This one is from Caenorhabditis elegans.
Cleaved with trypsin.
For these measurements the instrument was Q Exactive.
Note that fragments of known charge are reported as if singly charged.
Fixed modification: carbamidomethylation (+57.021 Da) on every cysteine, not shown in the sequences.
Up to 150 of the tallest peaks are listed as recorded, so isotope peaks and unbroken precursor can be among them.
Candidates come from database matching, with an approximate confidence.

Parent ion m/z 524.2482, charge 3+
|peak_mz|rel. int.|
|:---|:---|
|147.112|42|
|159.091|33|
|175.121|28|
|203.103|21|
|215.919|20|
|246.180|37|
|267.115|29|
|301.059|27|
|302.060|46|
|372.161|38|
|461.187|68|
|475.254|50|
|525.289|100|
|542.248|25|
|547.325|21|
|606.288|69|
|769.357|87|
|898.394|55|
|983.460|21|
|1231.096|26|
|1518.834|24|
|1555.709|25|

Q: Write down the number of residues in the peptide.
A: Peptide length = 13 residues.

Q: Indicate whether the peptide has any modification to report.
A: Modifications to report: none.

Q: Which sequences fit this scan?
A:
#1 TTEEVIEYMNDVK [almost certain]

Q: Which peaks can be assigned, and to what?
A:
- 147.112: y(1)
- 246.180: y(2)
- 475.254: y(4)
- 606.288: y(5)
- 769.357: y(6)
- 898.394: y(7)
- 203.103: b(2)
- 461.187: b(4)
- 542.248: b(5)-H2O

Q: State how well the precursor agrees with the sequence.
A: The m/z calculates to 524.2484, so the error is -0.3 ppm.